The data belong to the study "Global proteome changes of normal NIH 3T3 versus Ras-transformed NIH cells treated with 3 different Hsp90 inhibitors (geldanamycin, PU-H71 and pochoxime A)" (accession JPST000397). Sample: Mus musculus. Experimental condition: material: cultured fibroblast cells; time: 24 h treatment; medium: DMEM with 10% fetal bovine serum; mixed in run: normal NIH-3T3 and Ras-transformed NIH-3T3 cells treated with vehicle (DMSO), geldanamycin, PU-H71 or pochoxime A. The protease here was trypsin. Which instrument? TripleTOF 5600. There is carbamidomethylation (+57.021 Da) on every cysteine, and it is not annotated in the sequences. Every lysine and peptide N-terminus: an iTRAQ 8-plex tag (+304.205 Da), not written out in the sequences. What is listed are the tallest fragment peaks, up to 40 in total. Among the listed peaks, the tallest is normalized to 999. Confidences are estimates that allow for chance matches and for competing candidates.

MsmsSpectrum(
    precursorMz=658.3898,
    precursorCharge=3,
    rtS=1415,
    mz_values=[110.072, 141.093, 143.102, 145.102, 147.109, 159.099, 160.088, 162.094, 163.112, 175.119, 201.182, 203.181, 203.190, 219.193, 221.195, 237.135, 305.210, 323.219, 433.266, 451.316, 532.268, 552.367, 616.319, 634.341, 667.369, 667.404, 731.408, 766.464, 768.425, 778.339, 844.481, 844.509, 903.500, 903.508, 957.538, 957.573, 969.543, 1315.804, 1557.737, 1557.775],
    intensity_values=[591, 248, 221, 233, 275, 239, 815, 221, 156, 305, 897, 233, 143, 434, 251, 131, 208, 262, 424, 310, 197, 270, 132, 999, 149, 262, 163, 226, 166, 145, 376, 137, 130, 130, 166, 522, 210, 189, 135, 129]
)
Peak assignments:
110.072  imm(H)
305.210  intact tag
433.266  b1
451.316  y1
552.367  y2
634.341  b3
667.404  y3
731.408  b4
766.464  y4
844.481  b5
903.508  y5
957.573  b6
Best hit: QSNPLLIHVDTK, probability 99%
Elemental formula: C74[13C]14H149N23[15N]2O25
Error: -4.6 ppm
Share of listed intensity explained: 39%
Bonds covered: 10 of 11
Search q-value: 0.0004
Observed mass: 1972.148 Da
Residues the ladder does not order: S2-N3